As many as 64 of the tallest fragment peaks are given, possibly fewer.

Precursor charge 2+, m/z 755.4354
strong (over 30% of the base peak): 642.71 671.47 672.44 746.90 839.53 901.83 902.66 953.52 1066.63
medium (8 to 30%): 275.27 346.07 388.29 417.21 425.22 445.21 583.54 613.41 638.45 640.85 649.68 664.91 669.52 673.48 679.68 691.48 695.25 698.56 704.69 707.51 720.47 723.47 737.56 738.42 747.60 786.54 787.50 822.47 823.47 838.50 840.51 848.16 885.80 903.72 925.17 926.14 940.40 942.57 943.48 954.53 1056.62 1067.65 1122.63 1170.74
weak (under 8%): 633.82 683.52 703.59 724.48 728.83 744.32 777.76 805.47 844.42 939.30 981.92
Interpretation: LLLNNGVDPADLKK
Certainty: confident
Also possible: none
PTMs: none; Monoisotopic mass: 1508.8562 Da; Mass error: +0.0 ppm; Matched intensity: 32%; Bond coverage: 8 of 13; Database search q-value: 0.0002; From protein: Pyruvate dehydrogenase E1 component subunit alpha (CHLRE_07g337650v5, A0A2K3DKC3); Residues whose order the peaks leave open: G6-V7, P9-D11
Matched peaks:
| m/z | ion |
|---|---|
| 275.27 | y2 |
| 388.29 | y3 |
| 642.71 | y12^2+ |
| 671.47 | y6 |
| 672.44 | y6 M+1 |
| 746.90 | precursor-H2O^2+ |
| 786.54 | y7 |
| 787.50 | y7 M+1 |
| 822.47 | b8-NH3 |
| 823.47 | b8-NH3 M+1 |
| 839.53 | b8 |
| 840.51 | b8 M+1 |
| 942.57 | y9 |
| 943.48 | y9 M+1 |
| 1056.62 | y10 |
| 1122.63 | b11 |
| 1170.74 | y11 |

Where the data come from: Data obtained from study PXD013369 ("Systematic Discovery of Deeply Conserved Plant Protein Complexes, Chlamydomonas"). The biological source of the sample is Chlamydomonas reinhardtii. Recorded for this sample: run type: fraction series; strain: UTEX 2337 (cell wall-less); material: whole cells; extract: nuclear extract (CelLytic PN kit); method: size exclusion fractionation (BioSep-SEC-s4000), Orbitrap Fusion; fraction: 27. Proteolysis was carried out with trypsin. Low-resolution MS/MS; allow 0.5 m/z on fragment masses.